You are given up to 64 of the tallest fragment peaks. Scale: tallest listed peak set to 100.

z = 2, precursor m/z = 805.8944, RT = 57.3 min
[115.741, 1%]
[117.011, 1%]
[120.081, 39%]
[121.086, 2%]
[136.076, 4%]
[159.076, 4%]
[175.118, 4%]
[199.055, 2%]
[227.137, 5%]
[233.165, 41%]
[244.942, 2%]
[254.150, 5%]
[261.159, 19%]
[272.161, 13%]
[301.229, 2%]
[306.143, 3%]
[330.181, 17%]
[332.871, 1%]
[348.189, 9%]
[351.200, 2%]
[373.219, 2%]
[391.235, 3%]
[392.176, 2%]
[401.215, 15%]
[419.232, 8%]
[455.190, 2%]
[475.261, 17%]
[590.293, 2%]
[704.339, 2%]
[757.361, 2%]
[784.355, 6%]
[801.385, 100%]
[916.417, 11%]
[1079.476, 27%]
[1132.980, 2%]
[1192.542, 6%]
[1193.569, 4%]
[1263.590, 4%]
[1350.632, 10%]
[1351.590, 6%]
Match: FISAIYDPNDQTAR [less likely] or FISALYDPNDQTAR [less likely] or FLSAIYDPNDQTAR [less likely]
Peak assignments for the leading candidate: 120.081 = Imm-F; 121.086 = Imm-F 13C; 136.076 = Imm-Y; 159.076 = int. SA; 175.118 = y1+; 233.165 = a2+; 254.150 = int. ISA-H2O; 261.159 = b2+; 272.161 = int. ISA; 330.181 = b3-H2O+; 348.189 = b3+; 391.235 = a4+; 401.215 = b4-H2O+; 419.232 = b4+; 455.190 = int. PNDQ; 475.261 = y4+; 590.293 = y5+; 704.339 = y6+; 784.355 = y7-NH3+; 801.385 = y7+; 916.417 = y8+; 1079.476 = y9+; 1192.542 = y10+; 1263.590 = y11+; 1350.632 = y12+

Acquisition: The specimen is from Streptococcus pneumoniae TIGR4. Sample details: strain: TIGR4; material: purified 70S ribosome; extract: in-gel trypsin digest, three gel slices. The proteins underwent trypsin digestion. The data come from Q Exactive HF.